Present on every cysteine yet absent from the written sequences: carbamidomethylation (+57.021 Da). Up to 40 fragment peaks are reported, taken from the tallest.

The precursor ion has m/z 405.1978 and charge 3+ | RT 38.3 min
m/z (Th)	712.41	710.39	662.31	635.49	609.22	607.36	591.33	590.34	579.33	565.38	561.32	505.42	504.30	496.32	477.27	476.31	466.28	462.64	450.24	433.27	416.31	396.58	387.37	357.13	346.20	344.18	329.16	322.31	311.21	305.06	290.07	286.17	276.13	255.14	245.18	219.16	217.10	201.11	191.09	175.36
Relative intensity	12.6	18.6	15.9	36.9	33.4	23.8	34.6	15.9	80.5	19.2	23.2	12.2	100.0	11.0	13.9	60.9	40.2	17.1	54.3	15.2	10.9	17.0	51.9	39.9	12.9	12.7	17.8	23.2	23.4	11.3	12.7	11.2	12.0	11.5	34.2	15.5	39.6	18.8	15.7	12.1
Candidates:
1. REAFMEQFR - 0.99
Modifications: none | Formula: C53H80N16O15S | Theoretical neutral mass: 1212.5710 Da | Precursor error: +0.5 ppm | Intensity explained: 43% | Bond coverage: 6 of 8 | Source protein: Tubulin gamma-1 chain (Tubg1, P83887) | Protein positions: 401-409 | Taxon: Mus musculus | Order not fixed by the main ion series: R1-E2, F8-R9
Ions assigned:
* 286.17 = b2
* 290.07 = y4 2+
* 322.31 = y2
* 329.16 = a3
* 357.13 = b3
* 433.27 = y3-NH3
* 450.24 = y3
* 504.30 = b4
* 505.42 = b4 isotope
* 561.32 = y4-H2O
* 579.33 = y4
* 635.49 = b5
* 710.39 = y5

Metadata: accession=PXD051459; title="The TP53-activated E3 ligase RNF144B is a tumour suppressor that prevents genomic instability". Sample organism: Mus musculus. Digested with trypsin. How were the spectra acquired? On Orbitrap Eclipse, using HCD. Low-resolution MS/MS; allow 0.5 m/z on fragment masses.